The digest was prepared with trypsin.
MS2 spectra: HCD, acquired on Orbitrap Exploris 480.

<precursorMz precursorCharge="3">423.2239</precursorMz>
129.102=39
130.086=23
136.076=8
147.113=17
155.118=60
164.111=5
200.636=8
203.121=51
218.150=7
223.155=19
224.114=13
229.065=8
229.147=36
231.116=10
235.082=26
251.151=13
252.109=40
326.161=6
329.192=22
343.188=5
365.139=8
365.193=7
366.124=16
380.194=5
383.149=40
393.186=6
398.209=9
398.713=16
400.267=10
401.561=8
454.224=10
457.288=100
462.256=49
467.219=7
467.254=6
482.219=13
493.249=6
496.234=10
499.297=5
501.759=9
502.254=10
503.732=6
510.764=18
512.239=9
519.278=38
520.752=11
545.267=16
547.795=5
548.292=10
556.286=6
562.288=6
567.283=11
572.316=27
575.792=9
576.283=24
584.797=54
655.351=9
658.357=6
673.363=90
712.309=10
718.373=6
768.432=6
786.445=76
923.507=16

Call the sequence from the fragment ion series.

Neutral mass 1266.650 Da (precursor m/z 423.2239, 3+).

y series from the C-terminal end, starting value H2O + H+ (19.018):
y1 147.113: +128.095 = K
y3 400.267: +253.154 = a gap that may be P + R (this step gives no order)
y4 457.288: +57.021 = G
y5 572.316: +115.028 = D
y6 673.363: +101.047 = T
y7 786.445: +113.082 = L/I
y8 923.507: +137.062 = H
End of the y ladder to MH+: 344.15 = a stretch of undetermined residues

Here is the b series, read from the N-terminus and starting from a proton (1.007):
b2 231.116: +230.109 = a gap that may be E + T, or M + V (this step gives no order)
b4 482.219: +251.103 = a gap that may be H + N (this step gives no order)

Across the two ladders, b 231.116 to the complement of y 923.507: 114.04 = N

What the steps support is (230.109 Da)NHLTDG(253.154 Da)K; they leave the rest open. Read L as L or I.

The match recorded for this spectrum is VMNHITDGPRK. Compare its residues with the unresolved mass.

VM accounts for the 230.109 gap (calc. 230.109).
PR accounts for the 253.154 gap (calc. 253.154).
Whole peptide: calculated 1266.650 Da, measured 1266.650.

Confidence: confident, 99%
Labelled peaks: 129.10 is y(1)-H2O+ | 130.09 is y(1)-NH3+ | 147.11 is y(1)+ | 200.64 is y(3)++ | 203.12 is a(2)+ | 223.16 is internal-HI-CO | 224.11 is internal-NH-CO | 229.15 is y(4)++ | 231.12 is b(2)+ | 251.15 is internal-HI | 252.11 is internal-NH | 365.19 is internal-NHI | 383.15 is internal-MNH | 400.27 is y(3)+ | 454.22 is a(4)+ | 457.29 is y(4)+ | 462.26 is y(8)++ | 482.22 is b(4)+ | 496.23 is internal-MNHI | 510.76 is y(9)-NH3++ | 519.28 is y(9)++ | 572.32 is y(5)+ | 575.79 is y(10)-H2O++ | 576.28 is y(10)-NH3++ | 584.80 is y(10)++ | 655.35 is y(6)-H2O+ | 673.36 is y(6)+ | 768.43 is y(7)-H2O+ | 786.45 is y(7)+ | 923.51 is y(8)+